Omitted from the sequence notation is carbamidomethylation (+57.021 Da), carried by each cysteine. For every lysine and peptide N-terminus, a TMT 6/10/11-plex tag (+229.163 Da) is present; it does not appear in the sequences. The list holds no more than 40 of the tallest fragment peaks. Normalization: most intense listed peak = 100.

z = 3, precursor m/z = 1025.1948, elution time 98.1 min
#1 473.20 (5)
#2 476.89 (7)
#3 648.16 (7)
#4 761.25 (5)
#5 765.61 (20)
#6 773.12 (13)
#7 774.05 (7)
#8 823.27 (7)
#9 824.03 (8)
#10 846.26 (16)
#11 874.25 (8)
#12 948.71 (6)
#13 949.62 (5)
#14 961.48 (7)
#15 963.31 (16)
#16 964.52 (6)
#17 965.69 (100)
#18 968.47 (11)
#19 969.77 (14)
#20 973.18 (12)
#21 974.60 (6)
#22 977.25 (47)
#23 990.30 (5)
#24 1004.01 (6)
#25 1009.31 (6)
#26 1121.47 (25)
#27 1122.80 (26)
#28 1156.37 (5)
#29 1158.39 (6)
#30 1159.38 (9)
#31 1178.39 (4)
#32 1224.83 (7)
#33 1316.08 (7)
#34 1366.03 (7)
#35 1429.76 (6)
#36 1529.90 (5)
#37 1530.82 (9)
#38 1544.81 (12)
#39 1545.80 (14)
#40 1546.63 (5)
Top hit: TAYPVISCPPLTPDWGVQDVWSSLR
Match confidence: 90%
Chemical formula: C138[13C]4H214N33[15N]O40S | Precursor mass error: +1.4 ppm | Cleavages seen: 8 of 24 | Protein's organism: Homo sapiens | Neutral mass: 3072.563 Da | Termini: one end was not made by the enzyme | Order taken from the database: T1-V5, P9-L11, P13-V17, Q18-V20, W21-R25
Ion assignments:
#1 473.20 (5) none
#2 476.89 (7) none
#3 648.16 (7) y5
#4 761.25 (5) b5
#5 765.61 (20) b12^2
#6 773.12 (13) y13^2
#7 774.05 (7) none
#8 823.27 (7) y14^2
#9 824.03 (8) none
#10 846.26 (16) none
#11 874.25 (8) b6
#12 948.71 (6) none
#13 949.62 (5) none
#14 961.48 (7) b7
#15 963.31 (16) none
#16 964.52 (6) none
#17 965.69 (100) none
#18 968.47 (11) y17-NH3^2 or y17-H2O^2
#19 969.77 (14) none
#20 973.18 (12) none
#21 974.60 (6) none
#22 977.25 (47) y17^2
#23 990.30 (5) y8
#24 1004.01 (6) none
#25 1009.31 (6) none
#26 1121.47 (25) b8
#27 1122.80 (26) none
#28 1156.37 (5) none
#29 1158.39 (6) none
#30 1159.38 (9) none
#31 1178.39 (4) none
#32 1224.83 (7) none
#33 1316.08 (7) none
#34 1366.03 (7) none
#35 1429.76 (6) none
#36 1529.90 (5) b12
#37 1530.82 (9) none
#38 1544.81 (12) y13
#39 1545.80 (14) y13 M+1
#40 1546.63 (5) none

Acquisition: The sample originates from Homo sapiens. The sample: material: cells (streptavidin-enriched proximity-labeled proteins); genotype: doxycycline-inducible AT1R-APEX overexpression; extract: biotin-streptavidin enrichment; method: TMT multiplexed labeling, Orbitrap. Digestion protease: trypsin. Fragmentation: CID. Expect fragment mass errors of up to 0.5 m/z.